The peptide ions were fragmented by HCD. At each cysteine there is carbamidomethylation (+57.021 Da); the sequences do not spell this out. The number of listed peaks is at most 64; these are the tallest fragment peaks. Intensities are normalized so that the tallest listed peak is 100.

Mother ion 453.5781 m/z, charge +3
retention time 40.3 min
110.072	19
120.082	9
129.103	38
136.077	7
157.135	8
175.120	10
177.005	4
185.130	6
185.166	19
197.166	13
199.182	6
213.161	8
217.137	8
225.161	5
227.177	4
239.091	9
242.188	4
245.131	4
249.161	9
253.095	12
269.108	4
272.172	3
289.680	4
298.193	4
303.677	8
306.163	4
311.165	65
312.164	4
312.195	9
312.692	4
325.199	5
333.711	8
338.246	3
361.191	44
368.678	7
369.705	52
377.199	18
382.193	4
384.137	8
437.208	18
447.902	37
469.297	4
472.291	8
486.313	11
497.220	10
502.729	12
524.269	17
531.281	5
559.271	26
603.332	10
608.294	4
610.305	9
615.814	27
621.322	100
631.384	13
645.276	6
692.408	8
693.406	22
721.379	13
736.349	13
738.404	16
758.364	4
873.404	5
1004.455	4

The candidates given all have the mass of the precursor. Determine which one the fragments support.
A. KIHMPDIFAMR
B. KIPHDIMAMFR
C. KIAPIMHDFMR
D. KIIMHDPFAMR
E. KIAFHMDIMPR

Choose D, KIIMHDPFAMR. Counting the matched b and y ions gives 7 for A, 5 for B, 5 for C, 19 for D and 5 for E.

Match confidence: confident, 99%
Peak assignments: [(110.07, "imm(H)"), (120.08, "imm(F)"), (175.12, "y(1)"), (199.18, "internal II-CO"), (217.14, "internal PF-CO"), (225.16, "b(2)-NH3"), (227.18, "internal II"), (242.19, "b(2)"), (245.13, "internal PF"), (253.10, "internal HD"), (269.11, "internal MH"), (303.68, "b(5)-NH3²⁺"), (306.16, "y(2)"), (311.17, "y(5)²⁺"), (312.20, "b(5)²⁺"), (338.25, "b(3)-NH3"), (361.19, "b(6)-NH3²⁺"), (368.68, "y(6)²⁺"), (369.71, "b(6)²⁺"), (377.20, "y(3)"), (382.19, "internal IMH"), (384.14, "internal MHD"), (437.21, "y(7)²⁺"), (447.90, "precursor-NH3³⁺"), (486.31, "b(4)"), (497.22, "internal IMHD"), (502.73, "y(8)²⁺"), (524.27, "y(4)"), (559.27, "y(9)²⁺"), (615.81, "y(10)²⁺"), (621.32, "y(5)"), (721.38, "b(6)-NH3"), (736.35, "y(6)"), (738.40, "b(6)"), (873.40, "y(7)"), (1004.46, "y(8)")]